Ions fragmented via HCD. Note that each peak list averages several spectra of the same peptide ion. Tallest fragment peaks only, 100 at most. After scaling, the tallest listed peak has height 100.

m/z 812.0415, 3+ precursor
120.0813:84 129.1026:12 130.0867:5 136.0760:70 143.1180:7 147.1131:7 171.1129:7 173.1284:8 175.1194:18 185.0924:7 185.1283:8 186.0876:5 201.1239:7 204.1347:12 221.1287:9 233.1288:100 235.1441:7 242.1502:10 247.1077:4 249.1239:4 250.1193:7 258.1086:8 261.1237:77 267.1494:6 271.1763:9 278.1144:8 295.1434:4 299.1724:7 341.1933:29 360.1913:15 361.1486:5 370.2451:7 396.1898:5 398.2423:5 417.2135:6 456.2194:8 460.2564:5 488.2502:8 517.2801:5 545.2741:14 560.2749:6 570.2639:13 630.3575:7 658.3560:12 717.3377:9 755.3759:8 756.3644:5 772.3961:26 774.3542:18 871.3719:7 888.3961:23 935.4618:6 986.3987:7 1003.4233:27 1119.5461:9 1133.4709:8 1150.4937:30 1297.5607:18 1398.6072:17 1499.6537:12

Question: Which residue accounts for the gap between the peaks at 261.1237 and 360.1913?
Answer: The gap is 99.0676, which matches valine (V), residue mass 99.0684.

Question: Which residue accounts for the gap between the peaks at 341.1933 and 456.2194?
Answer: It works out to 115.0261, which fits aspartate (D) (residue mass 115.0269).

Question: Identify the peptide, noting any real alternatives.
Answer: PYVGAGINYTTFFDNGFNDHGK
Match probability: 99%
Competing matches: none

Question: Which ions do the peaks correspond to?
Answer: 120.0813 (F immonium), 129.1026 (y1-H2O), 130.0867 (y1-NH3), 136.0760 (Y immonium), 143.1180 (int GI-CO), 147.1131 (y1), 171.1129 (int GI), 186.0876 (int GAG), 204.1347 (y2), 221.1287 (int TF-CO), 233.1288 (a2), 242.1502 (int AGI), 249.1239 (int TF), 250.1193 (int NY-CO), 261.1237 (b2), 267.1494 (int FF-CO), 278.1144 (int NY), 295.1434 (int FF), 299.1724 (int GAGI), 341.1933 (y3), 360.1913 (b3), 396.1898 (int TFF), 417.2135 (b4), 456.2194 (y4), 460.2564 (a5), 488.2502 (b5), 517.2801 (a6), 545.2741 (b6), 570.2639 (y5), 630.3575 (a7), 658.3560 (b7), 717.3377 (y6), 755.3759 (b8-NH3), 772.3961 (b8), 774.3542 (y7), 871.3719 (y8-NH3), 888.3961 (y8), 935.4618 (b9), 986.3987 (y9-NH3), 1003.4233 (y9), 1119.5461 (b11-H2O), 1133.4709 (y10-NH3), 1150.4937 (y10), 1297.5607 (y11), 1398.6072 (y12), 1499.6537 (y13)

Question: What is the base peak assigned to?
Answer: What appears at m/z 233.1288 is a2, namely the first 2 residues (PY), charge 1+, minus CO.

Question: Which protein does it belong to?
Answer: Outer membrane protein W (ompW, P0A915), residues 119 to 140.

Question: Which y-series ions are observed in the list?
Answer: y1, y2, y3, y4, y5, y6, y7, y8, y9, y10, y11, y12 and y13.